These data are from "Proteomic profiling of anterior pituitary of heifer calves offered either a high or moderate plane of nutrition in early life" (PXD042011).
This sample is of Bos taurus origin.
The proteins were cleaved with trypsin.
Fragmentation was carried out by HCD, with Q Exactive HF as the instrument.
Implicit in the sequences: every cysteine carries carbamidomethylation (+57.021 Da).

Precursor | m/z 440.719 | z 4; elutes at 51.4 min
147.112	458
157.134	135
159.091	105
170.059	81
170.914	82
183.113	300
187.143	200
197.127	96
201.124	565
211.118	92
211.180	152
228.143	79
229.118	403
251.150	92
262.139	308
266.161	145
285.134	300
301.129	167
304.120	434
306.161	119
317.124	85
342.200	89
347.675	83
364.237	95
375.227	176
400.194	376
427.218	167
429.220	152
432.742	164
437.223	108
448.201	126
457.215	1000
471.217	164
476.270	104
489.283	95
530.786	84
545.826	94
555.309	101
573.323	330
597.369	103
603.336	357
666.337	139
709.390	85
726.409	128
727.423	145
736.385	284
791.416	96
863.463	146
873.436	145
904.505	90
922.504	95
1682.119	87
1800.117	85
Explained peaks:
147.112  y(1)
159.091  imm W
211.118  b(2)-17
228.143  b(2)
262.139  y(2)
375.227  y(3)
400.194  b(4)
427.218  int PTID
429.220  a(5)
437.223  y(7)(2+)
457.215  b(5)
476.270  y(4)
555.309  y(5)-18
573.323  y(5)
736.385  y(6)
873.436  y(7)
Possible sequences:
1. ARGDGPWFHYPTIDK (99%)
Mods: none | Formula: C82H114N22O22 | Calculated monoisotopic mass: 1758.8478 Da | Intensity explained: 40% | Bonds covered: 10 of 14 | Protein match: NADH dehydrogenase [ubiquinone] 1 beta subcomplex subunit 5, mitochondrial (NDUFB5, Q02380) | Residues: 162-176 | Organism: Bos taurus | Precursor neutral mass: 1758.847 Da